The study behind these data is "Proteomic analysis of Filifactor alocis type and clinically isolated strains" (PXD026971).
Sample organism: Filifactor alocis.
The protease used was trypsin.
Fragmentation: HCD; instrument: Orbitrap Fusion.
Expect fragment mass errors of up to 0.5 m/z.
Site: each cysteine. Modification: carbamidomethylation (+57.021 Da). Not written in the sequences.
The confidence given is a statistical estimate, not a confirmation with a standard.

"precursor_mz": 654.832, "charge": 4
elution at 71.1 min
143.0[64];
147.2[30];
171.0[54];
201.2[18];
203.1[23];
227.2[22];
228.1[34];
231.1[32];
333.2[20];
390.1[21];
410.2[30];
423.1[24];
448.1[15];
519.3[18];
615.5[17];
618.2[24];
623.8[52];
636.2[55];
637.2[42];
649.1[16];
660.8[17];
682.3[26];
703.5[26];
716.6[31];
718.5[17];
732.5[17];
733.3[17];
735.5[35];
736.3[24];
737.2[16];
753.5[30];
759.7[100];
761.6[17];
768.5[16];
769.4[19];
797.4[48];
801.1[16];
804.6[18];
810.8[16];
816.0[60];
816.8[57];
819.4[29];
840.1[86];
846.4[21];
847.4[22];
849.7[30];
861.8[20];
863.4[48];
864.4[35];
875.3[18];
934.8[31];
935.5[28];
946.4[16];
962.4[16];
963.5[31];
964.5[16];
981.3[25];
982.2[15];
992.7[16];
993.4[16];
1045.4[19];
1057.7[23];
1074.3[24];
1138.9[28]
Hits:
* VAGIEYDPNRSANIALLHYADGEK 99%
Modified residues: none
Chemical formula: C115H178N32O38
Calculated monoisotopic mass: 2615.2980 Da
Share of listed intensity explained: 44%
Cleavages seen: 14 of 23
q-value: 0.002
Protein's organism: Filifactor alocis
Fragment annotation:
143.0[64] = a(2);
147.2[30] = y(1);
171.0[54] = b(2);
201.2[18] = ?;
203.1[23] = ?;
227.2[22] = ?;
228.1[34] = b(3);
231.1[32] = ?;
333.2[20] = y(3);
390.1[21] = ?;
410.2[30] = y(7)^2;
423.1[24] = ?;
448.1[15] = y(4);
519.3[18] = y(5);
615.5[17] = ?;
618.2[24] = ?;
623.8[52] = y(17)^3;
636.2[55] = ?;
637.2[42] = ?;
649.1[16] = ?;
660.8[17] = ?;
682.3[26] = y(6);
703.5[26] = ?;
716.6[31] = y(19)^3;
718.5[17] = ?;
732.5[17] = ?;
733.3[17] = ?;
735.5[35] = ?;
736.3[24] = ?;
737.2[16] = ?;
753.5[30] = ?;
759.7[100] = y(20)^3;
761.6[17] = ?;
768.5[16] = ?;
769.4[19] = ?;
797.4[48] = y(21)^3;
801.1[16] = ?;
804.6[18] = ?;
810.8[16] = ?;
816.0[60] = y(22)^3;
816.8[57] = ?;
819.4[29] = y(7);
840.1[86] = y(23)^3;
846.4[21] = ?;
847.4[22] = ?;
849.7[30] = ?;
861.8[20] = ?;
863.4[48] = ?;
864.4[35] = ?;
875.3[18] = ?;
934.8[31] = y(17)^2;
935.5[28] = ?;
946.4[16] = ?;
962.4[16] = ?;
963.5[31] = ?;
964.5[16] = ?;
981.3[25] = ?;
982.2[15] = ?;
992.7[16] = y(18)^2;
993.4[16] = ?;
1045.4[19] = y(9);
1057.7[23] = ?;
1074.3[24] = y(19)^2;
1138.9[28] = y(20)^2